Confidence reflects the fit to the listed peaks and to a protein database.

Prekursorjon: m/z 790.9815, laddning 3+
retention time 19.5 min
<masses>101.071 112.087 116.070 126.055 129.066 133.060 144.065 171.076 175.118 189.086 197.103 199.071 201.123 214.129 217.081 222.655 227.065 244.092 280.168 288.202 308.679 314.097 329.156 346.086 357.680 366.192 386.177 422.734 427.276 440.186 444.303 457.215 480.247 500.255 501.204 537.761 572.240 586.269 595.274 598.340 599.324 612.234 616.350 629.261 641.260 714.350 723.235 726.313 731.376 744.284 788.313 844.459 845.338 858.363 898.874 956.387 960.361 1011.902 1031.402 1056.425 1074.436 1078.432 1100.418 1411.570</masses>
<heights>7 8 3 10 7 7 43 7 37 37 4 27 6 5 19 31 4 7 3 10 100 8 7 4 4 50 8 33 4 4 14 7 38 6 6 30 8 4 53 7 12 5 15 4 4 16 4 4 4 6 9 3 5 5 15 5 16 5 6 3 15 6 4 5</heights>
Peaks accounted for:
y1	175.118
y2	288.202
y3	444.303
y3^2	222.655
y4^2	280.168
y5	616.350
y5^2	308.679
y6	731.376
y6^2	366.192
y7	844.459
y7^2	422.734
y8^2	480.247
y9^2	537.761
y10^2	595.274
y12	1411.570
y16^2	898.874
y17^2	956.387
b2	217.081
b7	788.313
b8	845.338
b9	960.361
b10	1031.402
y3-NH3	427.276
y5-H2O	598.340
y5-NH3	599.324
y6-NH3	714.350
y6-NH3^2	357.680
y10-H2O^2	586.269
y18-NH3^2	1011.902
b2-H2O	199.071
b3-H2O	314.097
a2	189.086
int. GR	214.129
int. DQ	244.092
int. DGR	329.156
int. DDD	346.086
int. DGRG	386.177
int. QDGR	457.215
imm Q	101.071
imm R-NH3	112.087
Possible peptides:
#1 DTDQDGRGDAC[+47.9847]DDDIDGDRIR | good, 90%
Explained intensity: 79%
Cleavages seen: 17 of 20
Neutral mass: 2369.923 Da

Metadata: Sample origin: Equus caballus. Sample conditions: material: synovial fluid; extract: ProteoMiner depleted. The protease here was trypsin. Note that the instrument was Q Exactive.